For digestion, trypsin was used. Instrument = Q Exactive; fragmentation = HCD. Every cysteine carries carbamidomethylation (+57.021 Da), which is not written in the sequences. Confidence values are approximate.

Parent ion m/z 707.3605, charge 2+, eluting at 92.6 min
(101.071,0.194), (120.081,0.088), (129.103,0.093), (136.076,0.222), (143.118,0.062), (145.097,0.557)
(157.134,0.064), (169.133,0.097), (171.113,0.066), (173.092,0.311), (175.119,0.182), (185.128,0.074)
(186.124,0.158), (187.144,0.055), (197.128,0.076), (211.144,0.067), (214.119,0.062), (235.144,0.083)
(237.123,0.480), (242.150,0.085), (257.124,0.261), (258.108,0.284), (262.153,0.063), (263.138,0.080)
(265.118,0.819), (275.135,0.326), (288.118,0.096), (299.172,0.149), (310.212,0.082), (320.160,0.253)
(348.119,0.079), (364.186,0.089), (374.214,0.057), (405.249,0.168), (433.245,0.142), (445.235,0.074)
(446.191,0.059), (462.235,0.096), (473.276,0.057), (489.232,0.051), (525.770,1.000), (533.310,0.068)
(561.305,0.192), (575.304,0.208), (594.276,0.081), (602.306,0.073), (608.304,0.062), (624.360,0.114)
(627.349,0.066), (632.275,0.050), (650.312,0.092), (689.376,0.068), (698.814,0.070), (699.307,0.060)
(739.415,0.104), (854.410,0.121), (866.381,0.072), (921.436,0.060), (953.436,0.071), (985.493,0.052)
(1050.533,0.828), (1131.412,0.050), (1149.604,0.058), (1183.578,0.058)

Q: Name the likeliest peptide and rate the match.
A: TYVPVDDHIAQR [99%]

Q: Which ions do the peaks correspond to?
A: imm(Q) at 101.071, imm(Y) at 136.076, internal IA-CO at 157.134, internal VP-CO at 169.133, y_1 at 175.119, internal IA at 185.128, internal VP at 197.128, internal YV-CO at 235.144, a_2 at 237.123, internal YV at 263.138, b_2 at 265.118, b_3 at 364.186, y_3 at 374.214, y_9++ at 525.770, y_10++ at 575.304, y_5 at 624.360, y_7 at 854.410, y_9 at 1050.533, y_10 at 1149.604

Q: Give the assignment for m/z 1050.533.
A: m/z 1050.533 is y_9: the last 9 residues (PVDDHIAQR), charge 1+.